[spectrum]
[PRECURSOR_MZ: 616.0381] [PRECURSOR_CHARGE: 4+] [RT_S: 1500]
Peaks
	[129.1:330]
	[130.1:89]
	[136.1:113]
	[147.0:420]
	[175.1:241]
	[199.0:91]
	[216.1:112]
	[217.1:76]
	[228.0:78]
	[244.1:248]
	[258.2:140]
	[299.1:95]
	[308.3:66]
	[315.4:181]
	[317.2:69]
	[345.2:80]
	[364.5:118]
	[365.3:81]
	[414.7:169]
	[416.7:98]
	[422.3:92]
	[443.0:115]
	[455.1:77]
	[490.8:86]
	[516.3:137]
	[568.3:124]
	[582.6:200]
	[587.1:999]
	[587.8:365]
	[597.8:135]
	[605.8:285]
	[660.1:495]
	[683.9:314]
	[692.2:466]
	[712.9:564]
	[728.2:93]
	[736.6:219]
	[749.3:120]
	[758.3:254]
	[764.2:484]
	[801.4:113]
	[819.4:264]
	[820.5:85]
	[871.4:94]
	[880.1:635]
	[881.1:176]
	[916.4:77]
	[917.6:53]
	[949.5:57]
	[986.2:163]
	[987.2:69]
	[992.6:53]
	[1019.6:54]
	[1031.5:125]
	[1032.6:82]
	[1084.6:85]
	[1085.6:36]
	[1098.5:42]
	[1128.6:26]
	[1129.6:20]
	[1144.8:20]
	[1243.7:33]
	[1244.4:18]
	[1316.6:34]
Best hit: SSTSQPDPRTETSEDDLGDKAPK, 99%
Modifications: none
Formula: C99H161N29O44
Calculated monoisotopic mass: 2460.1252 Da
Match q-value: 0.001
Annotated peaks: y1-H2O+ at 129.1, y1+ at 147.0, b2+ at 175.1, y2+ at 244.1, b3-H2O+ at 258.2, y6++ at 308.3, b4-H2O+ at 345.2, y8++ at 422.3, y16+++ at 587.1, y11++ at 587.8, y16-NH3++ or y16-H2O++ at 871.4, y16++ at 880.1, y18++ at 986.2, y20-H2O++ at 1084.6

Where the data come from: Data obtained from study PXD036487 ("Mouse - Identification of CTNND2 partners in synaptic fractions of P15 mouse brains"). The origin of the sample is Mus musculus. Experimental condition: strain: Swiss; material: brain synaptic membrane fraction; time: postnatal day 15. Protease used: trypsin. Fragment spectra were generated by HCD and measured on Orbitrap Fusion. The fragment scans are low resolution (about ±0.5 m/z).